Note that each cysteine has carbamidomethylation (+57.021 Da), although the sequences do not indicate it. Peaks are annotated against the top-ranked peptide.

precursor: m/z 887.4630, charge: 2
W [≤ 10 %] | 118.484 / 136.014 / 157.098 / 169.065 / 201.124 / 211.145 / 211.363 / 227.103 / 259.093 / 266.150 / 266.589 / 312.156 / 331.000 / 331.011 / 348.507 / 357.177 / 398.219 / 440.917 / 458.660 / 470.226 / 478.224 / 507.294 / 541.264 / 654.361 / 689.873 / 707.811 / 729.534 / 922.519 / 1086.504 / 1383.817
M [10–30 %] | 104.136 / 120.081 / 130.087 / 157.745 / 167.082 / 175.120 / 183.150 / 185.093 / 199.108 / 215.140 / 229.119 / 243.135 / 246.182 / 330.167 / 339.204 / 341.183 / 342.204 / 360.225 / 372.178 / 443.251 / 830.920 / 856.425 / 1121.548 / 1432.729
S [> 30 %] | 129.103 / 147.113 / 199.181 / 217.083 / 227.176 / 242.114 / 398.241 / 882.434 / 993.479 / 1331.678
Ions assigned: y1+ +K (147.113), y2+ +V (246.182), y3+ +N (360.225), y4+ +F (507.294), y5+ +F (654.361), y7+ +SD (856.425), y8+ +H (993.479), y9+ +Q (1121.548), y11+ +PL (1331.678), y12+ +T (1432.729), y14++ +LD (830.920), b2+ +IL (227.176), b3+ +D (342.204), b4+ +T (443.251), y1-H2O+ (129.103), y1-NH3+ (130.087), a2+ (199.181), int PL-CO (183.150), int TP (199.108), int LD-CO (201.124), int PL (211.145), int DT (217.083), int LD (229.119), int LDT-H2O (312.156), int LDT (330.167), int PLQ (339.204), Imm-F (120.081)
Putative peptide: ILDTPLQHSDFFNVK
Est. probability: 0.99
Monoisotopic mass: 1772.9097 Da
Precursor error: +1.0 ppm
Explained intensity: 58%
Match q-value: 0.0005
Protein match: Small ribosomal subunit protein uS2m (Mrps2, Q924T2)
Protein positions: 59-73
Measured neutral mass: 1772.911 Da
Stretches of unproven order: P5-L6, S9-D10

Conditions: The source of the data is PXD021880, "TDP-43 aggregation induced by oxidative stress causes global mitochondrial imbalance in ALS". The sample was sourced from Mus musculus. Digestion was done with trypsin. Data were collected on Q Exactive HF. Processing: isotope clusters collapsed and converted to charge 1; other peaks left as measured.